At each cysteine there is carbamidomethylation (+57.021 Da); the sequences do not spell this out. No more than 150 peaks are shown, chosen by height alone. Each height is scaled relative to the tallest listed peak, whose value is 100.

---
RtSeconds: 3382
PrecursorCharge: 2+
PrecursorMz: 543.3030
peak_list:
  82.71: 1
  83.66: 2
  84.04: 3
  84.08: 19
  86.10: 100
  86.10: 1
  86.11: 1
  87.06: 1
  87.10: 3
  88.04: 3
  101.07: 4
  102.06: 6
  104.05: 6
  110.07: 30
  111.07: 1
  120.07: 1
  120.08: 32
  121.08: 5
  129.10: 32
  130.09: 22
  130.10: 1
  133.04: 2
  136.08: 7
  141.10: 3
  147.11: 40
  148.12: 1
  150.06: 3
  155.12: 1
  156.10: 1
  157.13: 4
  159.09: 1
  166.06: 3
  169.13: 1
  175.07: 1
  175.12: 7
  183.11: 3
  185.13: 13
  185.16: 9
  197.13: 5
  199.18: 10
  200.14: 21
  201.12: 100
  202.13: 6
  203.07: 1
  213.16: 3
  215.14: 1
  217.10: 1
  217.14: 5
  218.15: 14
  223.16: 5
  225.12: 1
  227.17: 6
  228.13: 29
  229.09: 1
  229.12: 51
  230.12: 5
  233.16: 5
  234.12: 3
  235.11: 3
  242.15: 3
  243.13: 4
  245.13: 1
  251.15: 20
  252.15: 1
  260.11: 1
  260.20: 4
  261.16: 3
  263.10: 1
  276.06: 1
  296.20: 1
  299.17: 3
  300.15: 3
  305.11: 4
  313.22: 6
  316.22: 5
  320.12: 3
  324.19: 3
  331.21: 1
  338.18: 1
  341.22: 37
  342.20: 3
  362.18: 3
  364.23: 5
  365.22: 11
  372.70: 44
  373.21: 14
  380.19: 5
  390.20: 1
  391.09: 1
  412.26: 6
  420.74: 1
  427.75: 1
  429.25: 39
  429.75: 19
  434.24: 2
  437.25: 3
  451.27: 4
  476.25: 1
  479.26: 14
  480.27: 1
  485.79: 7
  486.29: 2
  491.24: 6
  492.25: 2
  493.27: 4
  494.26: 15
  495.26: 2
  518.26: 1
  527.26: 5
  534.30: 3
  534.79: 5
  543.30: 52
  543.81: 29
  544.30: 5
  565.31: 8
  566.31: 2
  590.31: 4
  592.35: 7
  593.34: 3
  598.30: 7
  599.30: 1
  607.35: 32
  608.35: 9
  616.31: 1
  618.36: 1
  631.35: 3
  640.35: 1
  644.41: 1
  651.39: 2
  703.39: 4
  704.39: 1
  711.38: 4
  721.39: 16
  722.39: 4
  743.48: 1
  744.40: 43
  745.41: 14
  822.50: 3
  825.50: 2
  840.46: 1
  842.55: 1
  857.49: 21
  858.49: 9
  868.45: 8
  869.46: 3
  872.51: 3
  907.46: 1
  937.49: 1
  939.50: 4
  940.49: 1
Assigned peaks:
ion	m/z
imm(E-H2O)	84.04
imm(K-NH3)	84.08
imm(L/I)	86.10
a1	88.04
imm(E)	102.06
imm(H)	110.07
imm(H) M+1	111.07
imm(F)	120.08
imm(F) M+1	121.08
y1-H2O	129.10
y1-NH3	130.09
y1-H2O M+1	130.10
y1	147.11
y1 M+1	148.12
IL-CO internal	199.18
y2-H2O	200.14
a2	201.12
a2 M+1	202.13
LE-CO internal	215.14
y2	218.15
LH-CO internal	223.16
LE-H2O internal	225.12
IL internal	227.17
b2	229.12
b2 M+1	230.12
LE internal	243.13
LH internal	251.15
LH internal M+1	252.15
b3-H2O	324.19
b3	342.20
HLE-H2O internal	362.18
ILH internal	364.23
y3	365.22
y6²⁺	372.70
y6²⁺ M+1	373.21
HLE internal	380.19
LEF internal	390.20
y7-NH3²⁺	420.74
y7²⁺	429.25
y7²⁺ M+1	429.75
a4	451.27
y4-H2O	476.25
b4	479.26
b4 M+1	480.27
y8²⁺	485.79
y8²⁺ M+1	486.29
LHLE internal	493.27
y4	494.26
HLEF internal	527.26
precursor-H2O²⁺	534.30
precursor-NH3²⁺	534.79
precursor²⁺	543.30
precursor²⁺ M+1	543.81
b5	592.35
y5	607.35
y5 M+1	608.35
b6	721.39
b6 M+1	722.39
y6	744.40
y6 M+1	745.41
y7-NH3	840.46
y7	857.49
y7 M+1	858.49
b7	868.45
b7 M+1	869.46
b8	939.50
Candidate: DILHLEFAK (0.99)
Mods: none
Error: -0.2 ppm
Share of listed intensity explained: 76%
Source protein: Alpha-actinin, sarcomeric (PSYICH_LOCUS5733, A0A9P0CRR4)
Peptide ends: one end was not made by the enzyme

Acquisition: The sample material stems from Psylliodes chrysocephalus. Conditions of this sample: material: whole body, adult females (pool of 4). Protease used: trypsin. Acquisition details: instrument Q Exactive, fragmentation HCD.